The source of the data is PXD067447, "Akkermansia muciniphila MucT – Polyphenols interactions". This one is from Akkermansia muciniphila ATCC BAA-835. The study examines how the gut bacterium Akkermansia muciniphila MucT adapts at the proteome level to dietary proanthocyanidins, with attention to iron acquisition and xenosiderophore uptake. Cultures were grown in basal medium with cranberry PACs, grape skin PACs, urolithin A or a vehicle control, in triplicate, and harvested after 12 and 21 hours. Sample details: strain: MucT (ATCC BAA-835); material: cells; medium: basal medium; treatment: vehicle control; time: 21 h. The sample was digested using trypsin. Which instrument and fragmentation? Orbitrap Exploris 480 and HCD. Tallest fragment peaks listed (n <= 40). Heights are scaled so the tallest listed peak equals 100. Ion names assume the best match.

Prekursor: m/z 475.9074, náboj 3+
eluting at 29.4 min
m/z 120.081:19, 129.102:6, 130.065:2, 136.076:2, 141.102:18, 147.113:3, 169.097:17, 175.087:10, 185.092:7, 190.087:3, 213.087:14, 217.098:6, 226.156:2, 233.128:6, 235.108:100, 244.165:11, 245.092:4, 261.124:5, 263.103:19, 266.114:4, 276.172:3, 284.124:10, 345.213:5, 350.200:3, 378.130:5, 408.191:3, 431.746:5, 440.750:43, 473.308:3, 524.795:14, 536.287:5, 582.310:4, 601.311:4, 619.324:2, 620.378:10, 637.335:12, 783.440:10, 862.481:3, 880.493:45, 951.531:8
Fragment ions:
- y_1, 147.113
- y_2, 244.165
- y_3, 345.213
- y_4, 473.308
- y_5, 620.378
- y_6, 783.440
- y_7, 880.493
- y_7^2, 440.750
- y_8, 951.531
- y_9^2, 524.795
- y_9^3, 350.200
- y_10^2, 582.310
- b_2, 263.103
- b_3, 378.130
- y_1-H2O, 129.102
- y_2-H2O, 226.156
- y_7-H2O, 862.481
- y_7-H2O^2, 431.746
- b_2-H2O, 245.092
- a_2, 235.108
- internal PA-CO, 141.102
- internal PA, 169.097
- internal DP-CO, 185.092
- internal DP, 213.087
- internal PY-CO, 233.128
- internal PY, 261.124
- internal FK, 276.172
- internal DPA, 284.124
- internal PYF, 408.191
- internal PYFK, 536.287
- internal PYFKT, 637.335
- imm. F, 120.081
- imm. Y, 136.076
Peptide call: DFDPAPYFKTPK - very strong, 99%
Mods: none; Elemental formula: C69H96N14O19; Monoisotopic mass: 1424.6976 Da; Residues the ladder does not order: D1-F2